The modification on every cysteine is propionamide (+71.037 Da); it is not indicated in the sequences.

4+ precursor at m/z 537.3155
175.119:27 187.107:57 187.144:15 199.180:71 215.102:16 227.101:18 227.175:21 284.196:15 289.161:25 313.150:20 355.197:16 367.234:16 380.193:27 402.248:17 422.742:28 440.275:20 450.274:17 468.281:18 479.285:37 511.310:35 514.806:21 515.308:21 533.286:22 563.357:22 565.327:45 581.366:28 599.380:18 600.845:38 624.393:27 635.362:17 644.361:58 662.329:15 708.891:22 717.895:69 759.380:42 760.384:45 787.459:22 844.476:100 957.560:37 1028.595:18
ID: LIGLTTIFSATALGYLAHKR
Certainty: 0.99
Modifications: none
Calculated monoisotopic mass: 2145.2310 Da
Protein match: Amine oxidase (MAOB, A0A140T837)
Location: 495-514
Residues whose order the peaks leave open: L4-T6, H18-K19
Identified fragments: y1 at 175.119, a2 at 199.180, b2 at 227.175, b3 at 284.196, y7++ at 422.742, y3 at 440.275, y8++ at 479.285, y4 at 511.310, y9++ at 514.806, y9++ isotope at 515.308, y10++ at 565.327, b6-H2O at 581.366, b6 at 599.380, y11++ at 600.845, y5 at 624.393, y12-H2O++ at 635.362, y12++ at 644.361, y13-H2O++ at 708.891, y13++ at 717.895, y6 at 787.459, y7 at 844.476, y8 at 957.560, y9 at 1028.595

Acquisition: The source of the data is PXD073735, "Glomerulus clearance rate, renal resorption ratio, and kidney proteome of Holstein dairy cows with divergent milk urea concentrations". Sample source (organism): Bos taurus. Enzyme: trypsin. Acquisition was done on Q Exactive HF.